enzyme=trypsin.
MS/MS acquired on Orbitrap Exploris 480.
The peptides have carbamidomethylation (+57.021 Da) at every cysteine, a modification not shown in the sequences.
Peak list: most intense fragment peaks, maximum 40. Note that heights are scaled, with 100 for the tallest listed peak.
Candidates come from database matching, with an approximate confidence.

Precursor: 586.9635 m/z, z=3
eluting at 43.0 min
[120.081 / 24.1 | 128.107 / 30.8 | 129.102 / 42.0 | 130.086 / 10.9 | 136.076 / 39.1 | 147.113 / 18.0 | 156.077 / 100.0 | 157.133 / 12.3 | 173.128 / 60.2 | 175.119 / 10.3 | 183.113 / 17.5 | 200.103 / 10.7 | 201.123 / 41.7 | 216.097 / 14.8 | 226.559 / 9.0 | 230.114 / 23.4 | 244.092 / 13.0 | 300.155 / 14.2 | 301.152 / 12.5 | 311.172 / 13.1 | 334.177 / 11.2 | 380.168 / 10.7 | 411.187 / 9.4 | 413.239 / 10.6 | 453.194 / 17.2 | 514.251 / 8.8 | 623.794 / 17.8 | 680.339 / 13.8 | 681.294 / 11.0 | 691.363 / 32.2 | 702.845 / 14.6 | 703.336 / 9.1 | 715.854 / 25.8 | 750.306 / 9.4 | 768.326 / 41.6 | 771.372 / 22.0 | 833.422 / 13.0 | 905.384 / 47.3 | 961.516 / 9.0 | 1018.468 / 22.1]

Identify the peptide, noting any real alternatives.
* VTQALDIIHSTAESHH [secure]

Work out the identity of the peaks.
{"y1": 156.077, "a2": 173.128, "y8": 905.384, "b2": 201.123, "y7": 768.326, "y13(2+)": 715.854, "internal TQ": 230.114, "y9": 1018.468, "y14-NH3(2+)": 771.372, "y11(2+)": 623.794, "b2-H2O": 183.113, "y8(2+)": 453.194, "internal ALD": 300.155, "y12(2+)": 680.339, "b3-H2O": 311.172, "internal TQA": 301.152, "y6": 681.294, "internal QA": 200.103, "y3": 380.168, "internal ALDI": 413.239}

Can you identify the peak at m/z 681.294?
The m/z 681.294 peak is y6, meaning the last 6 residues (TAESHH), charge 1+.